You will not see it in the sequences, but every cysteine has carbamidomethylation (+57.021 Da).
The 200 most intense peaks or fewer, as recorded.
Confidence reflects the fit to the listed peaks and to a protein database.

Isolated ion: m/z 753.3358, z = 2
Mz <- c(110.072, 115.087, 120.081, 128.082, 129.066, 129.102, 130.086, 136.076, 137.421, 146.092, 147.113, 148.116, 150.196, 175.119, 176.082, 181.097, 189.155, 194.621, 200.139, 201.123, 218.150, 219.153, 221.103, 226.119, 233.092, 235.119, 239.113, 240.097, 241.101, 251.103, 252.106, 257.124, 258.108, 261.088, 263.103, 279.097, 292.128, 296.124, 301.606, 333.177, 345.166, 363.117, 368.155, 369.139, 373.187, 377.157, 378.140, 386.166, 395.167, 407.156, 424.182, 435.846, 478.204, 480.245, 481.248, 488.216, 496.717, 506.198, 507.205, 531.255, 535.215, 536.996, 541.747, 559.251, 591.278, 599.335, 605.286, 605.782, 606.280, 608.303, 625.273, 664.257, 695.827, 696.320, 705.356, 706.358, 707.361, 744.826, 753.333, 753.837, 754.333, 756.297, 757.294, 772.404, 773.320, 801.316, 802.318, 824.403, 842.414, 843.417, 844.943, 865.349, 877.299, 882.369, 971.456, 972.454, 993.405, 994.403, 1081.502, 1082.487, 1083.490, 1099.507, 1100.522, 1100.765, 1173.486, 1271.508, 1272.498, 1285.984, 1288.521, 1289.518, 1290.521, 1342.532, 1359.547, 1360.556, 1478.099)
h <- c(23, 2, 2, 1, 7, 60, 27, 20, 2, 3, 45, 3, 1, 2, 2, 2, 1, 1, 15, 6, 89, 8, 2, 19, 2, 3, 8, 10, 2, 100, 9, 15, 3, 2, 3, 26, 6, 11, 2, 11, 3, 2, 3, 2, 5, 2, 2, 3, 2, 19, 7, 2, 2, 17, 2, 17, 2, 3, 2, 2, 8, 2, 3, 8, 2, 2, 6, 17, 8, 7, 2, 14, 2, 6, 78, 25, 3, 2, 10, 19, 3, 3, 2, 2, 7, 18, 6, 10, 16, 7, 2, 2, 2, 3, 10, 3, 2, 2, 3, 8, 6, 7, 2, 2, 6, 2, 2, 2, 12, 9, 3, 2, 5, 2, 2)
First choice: DYQQEHPQFDAK - 99%
Modified residues: none
Chemical formula: C66H92N18O23
Precursor mass error: -0.8 ppm
Share of listed intensity explained: 86%
Backbone bonds with an ion: 11 of 11
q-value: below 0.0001
Protein: Bisucaberin biosynthesis protein C (bibC, B6EP94)
Protein's organism: Aliivibrio salmonicida
Observed mass: 1504.657 Da
Assignments: 110.072 = Imm-H, 120.081 = Imm-F, 129.102 = y1-H2O, 130.086 = y1-NH3, 136.076 = Imm-Y, 147.113 = y1, 148.116 = y1 isotope, 200.139 = y2-H2O, 201.123 = y2-NH3, 218.150 = y2, 219.153 = y2 isotope, 226.119 = internal PQ, 235.119 = internal HP, 240.097 = internal QE-H2O, 241.101 = internal QE-H2O isotope, 251.103 = a2, 252.106 = a2 isotope, 257.124 = internal QQ, 258.108 = internal QE, 261.088 = b2-H2O, 263.103 = internal FD, 279.097 = b2, 292.128 = internal YQ, 333.177 = y3, 368.155 = internal QQE-H2O, 373.187 = internal PQF, 377.157 = internal QEH-H2O, 386.166 = internal QQE, 395.167 = internal QEH, 407.156 = b3, 480.245 = y4, 481.248 = y4 isotope, 488.216 = internal PQFD, 535.215 = b4, 541.747 = y9-NH3 2+, 559.251 = internal PQFDA, 591.278 = y5-NH3, 605.286 = y10-H2O 2+, 605.782 = y10-NH3 2+, 606.280 = y10-NH3 2+ isotope, 608.303 = y5, 664.257 = b5, 695.827 = y11 2+, 705.356 = y6, 706.358 = y6 isotope, 707.361 = y6 2nd isotope, 744.826 = prec-NH3 2+, 753.333 = prec 2+, 773.320 = a6, 801.316 = b6, 802.318 = b6 isotope, 824.403 = y7-H2O, 842.414 = y7, 843.417 = y7 isotope, 971.456 = y8, 972.454 = y8 isotope, 1081.502 = y9-H2O, 1082.487 = y9-NH3, 1083.490 = y9-NH3 isotope, 1099.507 = y9, 1173.486 = b9, 1288.521 = b10, 1289.518 = b10 isotope, 1290.521 = b10 2nd isotope, 1342.532 = b11-NH3, 1359.547 = b11, 1360.556 = b11 isotope

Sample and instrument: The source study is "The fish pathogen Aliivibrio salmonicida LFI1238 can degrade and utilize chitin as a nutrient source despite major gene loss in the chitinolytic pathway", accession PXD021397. Source species: Aliivibrio salmonicida LFI1238. The peptides come from proteins digested with trypsin. The peptide ions were fragmented by HCD; the mass spectrometer was Q Exactive.